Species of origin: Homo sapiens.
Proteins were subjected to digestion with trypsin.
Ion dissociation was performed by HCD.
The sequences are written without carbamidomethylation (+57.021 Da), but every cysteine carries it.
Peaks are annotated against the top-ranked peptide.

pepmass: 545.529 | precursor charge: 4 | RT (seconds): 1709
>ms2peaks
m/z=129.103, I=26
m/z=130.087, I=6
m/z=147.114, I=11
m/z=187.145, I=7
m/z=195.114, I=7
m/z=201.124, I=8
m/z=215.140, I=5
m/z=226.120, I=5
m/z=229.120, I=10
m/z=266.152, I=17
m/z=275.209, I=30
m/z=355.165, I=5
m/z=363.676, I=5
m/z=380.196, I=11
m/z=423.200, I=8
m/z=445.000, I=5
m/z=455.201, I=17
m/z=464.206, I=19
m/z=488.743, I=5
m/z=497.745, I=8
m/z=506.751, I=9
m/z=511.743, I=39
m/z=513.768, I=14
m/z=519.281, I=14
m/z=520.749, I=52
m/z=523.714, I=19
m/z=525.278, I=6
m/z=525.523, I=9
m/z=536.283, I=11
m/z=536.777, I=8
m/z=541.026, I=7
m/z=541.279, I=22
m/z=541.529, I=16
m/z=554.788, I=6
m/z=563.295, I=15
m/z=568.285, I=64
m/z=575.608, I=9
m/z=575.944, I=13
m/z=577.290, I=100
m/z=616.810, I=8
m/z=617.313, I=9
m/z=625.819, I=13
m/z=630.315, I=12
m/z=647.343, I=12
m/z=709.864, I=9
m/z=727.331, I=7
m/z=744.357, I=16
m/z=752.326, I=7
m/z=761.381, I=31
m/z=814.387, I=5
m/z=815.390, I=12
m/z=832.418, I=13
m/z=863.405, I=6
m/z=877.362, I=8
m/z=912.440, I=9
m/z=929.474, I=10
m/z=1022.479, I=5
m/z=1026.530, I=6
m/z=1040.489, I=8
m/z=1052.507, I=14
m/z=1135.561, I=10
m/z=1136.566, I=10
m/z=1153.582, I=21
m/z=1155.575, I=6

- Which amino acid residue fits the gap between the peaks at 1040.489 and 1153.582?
  Here the gap is 113.093, a match for leucine or isoleucine (L/I) with its residue mass of 113.084.

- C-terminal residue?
  Lysine (K)

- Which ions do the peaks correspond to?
  147.114 = y1 +K; 275.209 = y2 +K; 519.281 = y4 +ED; 647.343 = y5 +Q; 761.381 = y6 +N; 832.418 = y7 +A; 929.474 = y8 +P; 1026.530 = y9 +P; 513.768 = y9++; 464.206 = b7++; 1040.489 = b8 +I; 520.749 = b8++; 1153.582 = b9 +L; 577.290 = b9++; 625.819 = b10++ +P; 709.864 = b12++ +PA; 129.103 = y1-H2O; 130.087 = y1-NH3; 630.315 = y5-NH3; 744.357 = y6-NH3; 815.390 = y7-NH3; 912.440 = y8-NH3; 863.405 = b7-CH4SO; 455.201 = b7-H2O++; 1022.479 = b8-H2O; 511.743 = b8-H2O++; 1135.561 = b9-H2O; 568.285 = b9-H2O++; 616.810 = b10-H2O++; 541.026 = p-H2O++++; 195.114 = internal PP; 201.124 = internal VE-CO; 229.120 = internal VE; 266.152 = internal PPA; 380.196 = internal PPAN; 617.313 = b10-H2O++ isotope; 1136.566 = b9-H2O isotope

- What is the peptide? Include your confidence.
  EEM[Oxidation]HRVEILPPANQEDKK
Confidence: 99%

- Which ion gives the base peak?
  The peak at m/z 577.290 belongs to b9++, i.e. the first 9 residues (EEMHRVEIL), charge 2+.

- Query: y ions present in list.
  y1, y2, y4, y5, y6, y7, y8 and y9.